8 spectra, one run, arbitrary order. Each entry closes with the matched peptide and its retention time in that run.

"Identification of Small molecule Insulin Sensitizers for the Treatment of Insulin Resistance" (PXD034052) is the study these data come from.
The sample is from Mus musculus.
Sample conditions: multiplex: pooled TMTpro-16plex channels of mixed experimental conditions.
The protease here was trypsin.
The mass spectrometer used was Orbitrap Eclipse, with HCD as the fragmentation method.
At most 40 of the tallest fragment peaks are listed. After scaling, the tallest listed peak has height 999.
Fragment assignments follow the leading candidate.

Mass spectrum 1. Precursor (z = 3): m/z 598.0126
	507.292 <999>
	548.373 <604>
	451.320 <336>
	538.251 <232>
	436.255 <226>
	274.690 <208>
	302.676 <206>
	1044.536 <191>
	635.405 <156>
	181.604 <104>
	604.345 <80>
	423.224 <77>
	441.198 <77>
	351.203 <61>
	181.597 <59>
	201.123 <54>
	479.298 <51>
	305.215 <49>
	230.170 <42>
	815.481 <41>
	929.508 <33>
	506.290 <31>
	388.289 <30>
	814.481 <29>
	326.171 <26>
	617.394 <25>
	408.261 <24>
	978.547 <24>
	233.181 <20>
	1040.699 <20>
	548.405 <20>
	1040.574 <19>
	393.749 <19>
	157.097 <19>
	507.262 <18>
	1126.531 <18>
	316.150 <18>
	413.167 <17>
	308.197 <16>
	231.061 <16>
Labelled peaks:
m/z 451.320: y1 +K[TMTpro]
m/z 548.373: y2 +P
m/z 274.690: y2++
m/z 635.405: y3 +S
m/z 978.547: y6 +DDL
m/z 436.255: b1 +[TMTpro]-M
m/z 507.292: b2 +A
m/z 604.345: b3 +P
m/z 814.481: b5 +PI
m/z 929.508: b6 +D
m/z 1044.536: b7 +D
m/z 617.394: y3-H2O
m/z 408.261: a1
m/z 479.298: a2
m/z 201.123: int LS
m/z 231.061: int DD
m/z 308.197: int PPI
m/z 316.150: int DLS
m/z 326.171: int PID
m/z 423.224: int PPID
m/z 441.198: int PIDD
m/z 538.251: int PPIDD
m/z 305.215: tag ion
Match: [TMTpro]-MAPPIDDLSPK[TMTpro]
P(correct): 99%
Eluted at 40.0 min

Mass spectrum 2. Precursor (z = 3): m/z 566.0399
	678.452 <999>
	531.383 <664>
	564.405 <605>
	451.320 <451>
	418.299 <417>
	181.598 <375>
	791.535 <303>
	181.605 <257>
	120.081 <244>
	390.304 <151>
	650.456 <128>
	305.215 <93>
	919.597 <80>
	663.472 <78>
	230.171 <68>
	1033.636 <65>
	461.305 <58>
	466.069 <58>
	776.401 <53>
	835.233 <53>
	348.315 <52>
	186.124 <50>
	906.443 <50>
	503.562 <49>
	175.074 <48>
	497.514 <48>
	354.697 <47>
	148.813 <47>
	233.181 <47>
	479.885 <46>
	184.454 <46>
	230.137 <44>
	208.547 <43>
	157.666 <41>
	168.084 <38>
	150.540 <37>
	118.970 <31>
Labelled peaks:
m/z 451.320: y1 +K[TMTpro]
m/z 564.405: y2 +I
m/z 663.472: y3 +V
m/z 418.299: b1 +[TMTpro]-L
m/z 531.383: b2 +I
m/z 678.452: b3 +F
m/z 791.535: b4 +L
m/z 919.597: b5 +Q
m/z 1033.636: b6 +N
m/z 390.304: a1
m/z 650.456: a3
m/z 120.081: F immonium
m/z 305.215: tag ion
Match: [TMTpro]-LIFLQNVIK[TMTpro]
P(correct): 99%
Eluted at 77.6 min

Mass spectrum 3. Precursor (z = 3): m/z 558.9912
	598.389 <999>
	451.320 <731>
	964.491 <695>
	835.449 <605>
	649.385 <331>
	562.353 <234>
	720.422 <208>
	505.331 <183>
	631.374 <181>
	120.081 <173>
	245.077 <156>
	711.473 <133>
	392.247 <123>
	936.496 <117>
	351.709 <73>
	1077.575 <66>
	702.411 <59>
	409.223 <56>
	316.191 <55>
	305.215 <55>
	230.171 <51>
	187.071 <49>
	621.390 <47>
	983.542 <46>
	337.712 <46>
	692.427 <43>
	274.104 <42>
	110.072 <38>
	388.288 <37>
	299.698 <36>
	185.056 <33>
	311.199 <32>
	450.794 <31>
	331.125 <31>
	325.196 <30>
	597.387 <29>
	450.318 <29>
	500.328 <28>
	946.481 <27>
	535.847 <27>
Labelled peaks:
m/z 451.320: y1 +K[TMTpro]
m/z 598.389: y2 +F
m/z 299.698: y2++
m/z 711.473: y3 +L
m/z 392.247: b1 +[TMTpro]-S
m/z 505.331: b2 +L
m/z 562.353: b3 +G
m/z 649.385: b4 +S
m/z 720.422: b5 +A
m/z 835.449: b6 +D
m/z 964.491: b7 +E
m/z 1077.575: b8 +L
m/z 631.374: b4-H2O
m/z 702.411: b5-H2O
m/z 946.481: b7-H2O
m/z 621.390: a4
m/z 692.427: a5
m/z 936.496: a7
m/z 187.071: int AD
m/z 245.077: int DE
m/z 274.104: int SAD
m/z 331.125: int GSAD
m/z 120.081: F immonium
m/z 305.215: tag ion
Match: [TMTpro]-SLGSADELFK[TMTpro]
P(correct): 99%
Eluted at 41.0 min

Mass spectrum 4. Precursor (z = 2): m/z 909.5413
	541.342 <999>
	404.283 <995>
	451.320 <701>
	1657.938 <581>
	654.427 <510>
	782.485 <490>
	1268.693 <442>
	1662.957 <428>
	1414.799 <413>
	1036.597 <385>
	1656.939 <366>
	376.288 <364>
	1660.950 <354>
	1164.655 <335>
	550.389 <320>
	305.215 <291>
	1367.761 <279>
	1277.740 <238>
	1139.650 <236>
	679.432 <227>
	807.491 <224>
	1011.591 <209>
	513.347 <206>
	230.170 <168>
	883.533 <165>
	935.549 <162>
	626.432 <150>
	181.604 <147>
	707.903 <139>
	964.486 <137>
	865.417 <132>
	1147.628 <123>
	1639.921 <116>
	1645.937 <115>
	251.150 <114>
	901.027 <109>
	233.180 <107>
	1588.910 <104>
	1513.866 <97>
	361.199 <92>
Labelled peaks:
m/z 451.320: y1 +K[TMTpro]
m/z 550.389: y2 +V
m/z 679.432: y3 +E
m/z 807.491: y4 +Q
m/z 935.549: y5 +Q
m/z 1036.597: y6 +T
m/z 1164.655: y7 +Q
m/z 1277.740: y8 +L
m/z 1414.799: y9 +H
m/z 707.903: y9++
m/z 404.283: b1 +[TMTpro]-V
m/z 541.342: b2 +H
m/z 654.427: b3 +L
m/z 782.485: b4 +Q
m/z 883.533: b5 +T
m/z 1011.591: b6 +Q
m/z 1139.650: b7 +Q
m/z 1268.693: b8 +E
m/z 1367.761: b9 +V
m/z 1147.628: y7-NH3
m/z 376.288: a1
m/z 513.347: a2
m/z 626.432: a3
m/z 901.027: precursor-NH3++
m/z 251.150: int HL
m/z 305.215: tag ion
Match: [TMTpro]-VHLQTQQEVK[TMTpro]
P(correct): 99%
Eluted at 8.7 min

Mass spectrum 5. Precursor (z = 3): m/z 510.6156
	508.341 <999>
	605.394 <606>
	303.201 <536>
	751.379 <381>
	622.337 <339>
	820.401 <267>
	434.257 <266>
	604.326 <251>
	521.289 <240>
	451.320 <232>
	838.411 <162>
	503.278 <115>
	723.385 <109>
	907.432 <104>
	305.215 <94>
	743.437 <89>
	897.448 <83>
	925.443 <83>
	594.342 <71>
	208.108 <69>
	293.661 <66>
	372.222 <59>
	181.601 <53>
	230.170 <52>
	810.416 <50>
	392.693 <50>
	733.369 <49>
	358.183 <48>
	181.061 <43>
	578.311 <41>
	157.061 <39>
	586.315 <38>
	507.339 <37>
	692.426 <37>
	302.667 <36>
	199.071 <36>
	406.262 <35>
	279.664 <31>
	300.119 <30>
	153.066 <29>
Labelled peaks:
m/z 451.320: y1 +K[TMTpro]
m/z 508.341: y2 +G
m/z 605.394: y3 +P
m/z 303.201: y3++
m/z 692.426: y4 +S
m/z 434.257: b1 +[TMTpro]-E
m/z 521.289: b2 +S
m/z 622.337: b3 +T
m/z 751.379: b4 +E
m/z 838.411: b5 +S
m/z 925.443: b6 +S
m/z 503.278: b2-H2O
m/z 604.326: b3-H2O
m/z 733.369: b4-H2O
m/z 820.401: b5-H2O
m/z 907.432: b6-H2O
m/z 406.262: a1
m/z 594.342: a3
m/z 723.385: a4
m/z 810.416: a5
m/z 897.448: a6
m/z 305.215: tag ion
Match: [TMTpro]-ESTESSPGK[TMTpro]
P(correct): 99%
Eluted at 4.4 min

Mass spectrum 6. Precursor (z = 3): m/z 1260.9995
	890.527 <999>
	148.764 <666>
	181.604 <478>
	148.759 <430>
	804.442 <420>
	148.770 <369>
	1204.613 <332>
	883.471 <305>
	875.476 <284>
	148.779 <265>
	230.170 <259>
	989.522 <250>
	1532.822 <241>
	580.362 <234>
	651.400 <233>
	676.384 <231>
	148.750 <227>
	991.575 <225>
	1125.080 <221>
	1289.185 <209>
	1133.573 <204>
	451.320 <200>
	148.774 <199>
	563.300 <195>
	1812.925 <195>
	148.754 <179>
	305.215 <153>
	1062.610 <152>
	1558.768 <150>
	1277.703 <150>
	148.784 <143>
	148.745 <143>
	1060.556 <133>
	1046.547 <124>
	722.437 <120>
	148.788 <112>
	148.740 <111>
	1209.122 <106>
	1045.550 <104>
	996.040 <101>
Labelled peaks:
m/z 451.320: y1 +K[TMTpro]
m/z 580.362: y2 +E
m/z 651.400: y3 +A
m/z 722.437: y4 +A
m/z 890.527: y6 +PA
m/z 991.575: y7 +T
m/z 1062.610: y8 +A
m/z 1277.703: y11 +GSA
m/z 1532.822: y14 +PAS
m/z 1289.185: y21++
m/z 563.300: b2 +[TMTpro]-EE
m/z 676.384: b3 +L
m/z 804.442: b4 +Q
m/z 875.476: b5 +A
m/z 989.522: b6 +N
m/z 1046.547: b7 +G
m/z 1133.573: b8 +S
m/z 1204.613: b9 +A
m/z 1558.768: b13
m/z 996.040: b14++ +K[TMTpro]
m/z 1060.556: b15++ +E
m/z 1125.080: b16++ +E
m/z 1209.122: b18++ +PA
m/z 305.215: tag ion
Match: [TMTpro]-EELQANGSAPAADK[TMTpro]EEPASGSAATPAAAEK[TMTpro]
P(correct): 99%
Eluted at 13.7 min

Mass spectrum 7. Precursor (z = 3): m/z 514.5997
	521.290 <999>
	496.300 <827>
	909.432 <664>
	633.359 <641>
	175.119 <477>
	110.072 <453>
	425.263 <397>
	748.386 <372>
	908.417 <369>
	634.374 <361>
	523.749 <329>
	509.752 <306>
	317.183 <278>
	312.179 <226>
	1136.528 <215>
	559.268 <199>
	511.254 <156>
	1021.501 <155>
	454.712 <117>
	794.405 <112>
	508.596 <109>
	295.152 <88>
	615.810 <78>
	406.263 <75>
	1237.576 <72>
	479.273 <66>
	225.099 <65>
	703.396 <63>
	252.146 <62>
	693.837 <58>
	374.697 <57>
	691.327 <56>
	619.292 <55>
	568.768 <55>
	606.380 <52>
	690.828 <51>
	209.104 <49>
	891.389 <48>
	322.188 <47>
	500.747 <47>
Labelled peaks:
m/z 175.119: y1 +R
m/z 312.179: y2 +H
m/z 425.263: y3 +L
m/z 496.300: y4 +A
m/z 633.359: y5 +H
m/z 317.183: y5++
m/z 748.386: y6 +D
m/z 374.697: y6++
m/z 908.417: y7 +C[Carbamidomethyl]
m/z 454.712: y7++
m/z 1021.501: y8 +L
m/z 511.254: y8++
m/z 1136.528: y9 +D
m/z 568.768: y9++
m/z 406.263: b1 +[TMTpro]-T
m/z 521.290: b2 +D
m/z 634.374: b3 +L
m/z 794.405: b4 +C[Carbamidomethyl]
m/z 909.432: b5 +D
m/z 523.749: b6++ +H
m/z 559.268: b7++ +A
m/z 615.810: b8++ +L
m/z 295.152: y2-NH3
m/z 479.273: y4-NH3
m/z 891.389: y7-NH3
m/z 606.380: a3
m/z 508.596: precursor-H2O+++
m/z 209.104: int HA
m/z 322.188: int HAL
m/z 110.072: H immonium
Match: [TMTpro]-TDLC[Carbamidomethyl]DHALHR
P(correct): 99%
Eluted at 5.2 min

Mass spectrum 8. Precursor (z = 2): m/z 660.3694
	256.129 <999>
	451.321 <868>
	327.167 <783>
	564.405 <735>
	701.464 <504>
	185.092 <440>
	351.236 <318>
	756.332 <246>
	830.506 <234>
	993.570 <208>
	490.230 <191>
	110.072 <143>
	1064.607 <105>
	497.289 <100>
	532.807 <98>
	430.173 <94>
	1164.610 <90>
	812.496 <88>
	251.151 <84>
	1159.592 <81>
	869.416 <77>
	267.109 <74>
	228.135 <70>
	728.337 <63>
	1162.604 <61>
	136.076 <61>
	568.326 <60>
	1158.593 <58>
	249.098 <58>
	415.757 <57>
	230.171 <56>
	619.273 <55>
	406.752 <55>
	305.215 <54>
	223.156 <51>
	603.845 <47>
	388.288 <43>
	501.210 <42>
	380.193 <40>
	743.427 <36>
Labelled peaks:
m/z 451.321: y1 +K[TMTpro]
m/z 564.405: y2 +L
m/z 701.464: y3 +H
m/z 830.506: y4 +E
m/z 415.757: y4++
m/z 993.570: y5 +Y
m/z 497.289: y5++
m/z 1064.607: y6 +A
m/z 532.807: y6++
m/z 568.326: y7++ +A
m/z 603.845: y8++ +A
m/z 185.092: b2 +[Acetyl]-AA
m/z 256.129: b3 +A
m/z 327.167: b4 +A
m/z 490.230: b5 +Y
m/z 619.273: b6 +E
m/z 756.332: b7 +H
m/z 869.416: b8 +L
m/z 812.496: y4-H2O
m/z 406.752: y4-H2O++
m/z 228.135: a3
m/z 728.337: a7
m/z 223.156: int HL-CO
m/z 249.098: int EH-H2O
m/z 251.151: int HL
m/z 267.109: int EH
m/z 380.193: int EHL
m/z 430.173: int YEH
m/z 501.210: int AYEH
m/z 110.072: H immonium
m/z 136.076: Y immonium
m/z 305.215: tag ion
Match: [Acetyl]-AAAAYEHLK[TMTpro]
P(correct): 99%
Eluted at 14.4 min